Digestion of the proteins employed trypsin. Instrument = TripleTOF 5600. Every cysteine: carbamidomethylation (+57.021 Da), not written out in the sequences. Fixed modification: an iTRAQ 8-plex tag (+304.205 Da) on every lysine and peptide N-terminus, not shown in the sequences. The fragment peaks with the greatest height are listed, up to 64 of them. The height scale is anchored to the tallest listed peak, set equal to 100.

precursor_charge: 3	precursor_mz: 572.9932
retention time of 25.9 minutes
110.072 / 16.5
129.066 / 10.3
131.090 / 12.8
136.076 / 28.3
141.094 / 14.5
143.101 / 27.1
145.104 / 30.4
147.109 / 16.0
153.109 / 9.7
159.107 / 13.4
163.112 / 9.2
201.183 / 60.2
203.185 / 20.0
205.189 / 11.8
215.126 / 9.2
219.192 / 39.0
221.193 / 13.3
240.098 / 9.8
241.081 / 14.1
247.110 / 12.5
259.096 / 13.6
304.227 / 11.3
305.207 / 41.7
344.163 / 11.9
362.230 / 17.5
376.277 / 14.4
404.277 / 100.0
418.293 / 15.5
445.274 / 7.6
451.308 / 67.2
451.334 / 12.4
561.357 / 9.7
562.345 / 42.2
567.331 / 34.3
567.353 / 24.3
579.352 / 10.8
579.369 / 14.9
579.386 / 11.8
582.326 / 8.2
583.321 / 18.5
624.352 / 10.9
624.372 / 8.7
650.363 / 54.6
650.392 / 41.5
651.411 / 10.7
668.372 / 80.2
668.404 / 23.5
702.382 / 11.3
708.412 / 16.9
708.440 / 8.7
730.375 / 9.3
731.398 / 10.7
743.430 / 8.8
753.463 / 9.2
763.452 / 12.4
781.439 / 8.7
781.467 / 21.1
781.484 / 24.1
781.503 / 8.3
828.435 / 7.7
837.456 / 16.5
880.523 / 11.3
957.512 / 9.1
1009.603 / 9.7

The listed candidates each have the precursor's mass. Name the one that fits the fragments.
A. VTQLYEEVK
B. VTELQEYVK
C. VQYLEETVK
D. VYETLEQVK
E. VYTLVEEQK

The answer is E. Matched b and y ions: 2 for A, 2 for B, 3 for C, 3 for D and 10 for E.

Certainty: 0.99
Annotation: 136.076 Imm-Y, 305.207 tag ion, 376.277 a1, 404.277 b1, 451.308 y1, 561.357 y2-H2O, 562.345 y2-NH3, 567.331 prec-NH3^3+, 567.353 b2, 579.369 y2, 650.392 b3-H2O, 668.404 b3, 708.412 y3, 763.452 b4-H2O, 781.484 b4, 837.456 y4, 880.523 b5, 1009.603 b6